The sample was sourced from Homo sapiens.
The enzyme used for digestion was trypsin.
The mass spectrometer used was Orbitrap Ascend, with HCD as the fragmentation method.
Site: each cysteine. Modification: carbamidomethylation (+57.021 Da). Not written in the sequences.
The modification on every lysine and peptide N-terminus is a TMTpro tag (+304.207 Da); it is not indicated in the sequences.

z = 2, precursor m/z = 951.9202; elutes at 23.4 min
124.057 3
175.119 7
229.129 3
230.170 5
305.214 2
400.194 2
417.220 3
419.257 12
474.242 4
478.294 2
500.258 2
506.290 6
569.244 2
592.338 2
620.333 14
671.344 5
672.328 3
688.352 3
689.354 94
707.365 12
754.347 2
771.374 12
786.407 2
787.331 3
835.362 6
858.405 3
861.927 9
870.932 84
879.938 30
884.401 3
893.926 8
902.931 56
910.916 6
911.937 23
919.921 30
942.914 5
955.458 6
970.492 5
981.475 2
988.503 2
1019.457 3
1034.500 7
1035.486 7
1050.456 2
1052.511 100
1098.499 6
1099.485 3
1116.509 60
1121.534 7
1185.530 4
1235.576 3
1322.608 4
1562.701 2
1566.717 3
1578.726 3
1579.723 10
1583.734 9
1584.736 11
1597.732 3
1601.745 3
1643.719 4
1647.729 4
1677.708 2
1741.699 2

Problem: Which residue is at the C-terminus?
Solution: R, arginine.

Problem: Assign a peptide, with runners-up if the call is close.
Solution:
1. NSNS(+79.97)PPSPSSM(+15.99)NQR, 99%

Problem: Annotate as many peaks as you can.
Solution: 175.119 y1+; 417.220 y3+; 1019.457 y9+; 1116.509 y10+; 419.257 b1+; 506.290 b2+; 620.333 b3+; 787.331 b4+; 400.194 y3-NH3+; 500.258 y4-CH4SO+; 771.374 y7-CH4SO+; 858.405 y8-CH4SO+; 955.458 y9-CH4SO+; 1052.511 y10-CH4SO+; 1098.499 y10-H2O+; 1099.485 y10-NH3+; 1185.530 y11-H3PO4+; 689.354 b4-H3PO4+; 786.407 b5-H3PO4+; 970.492 b7-H3PO4+; 1050.456 b7-H2O+; 478.294 a2+; 592.338 a3+; 902.931 prec-H3PO4++; 919.921 prec-CH4SO++; 942.914 prec-H2O++; 305.214 tag ion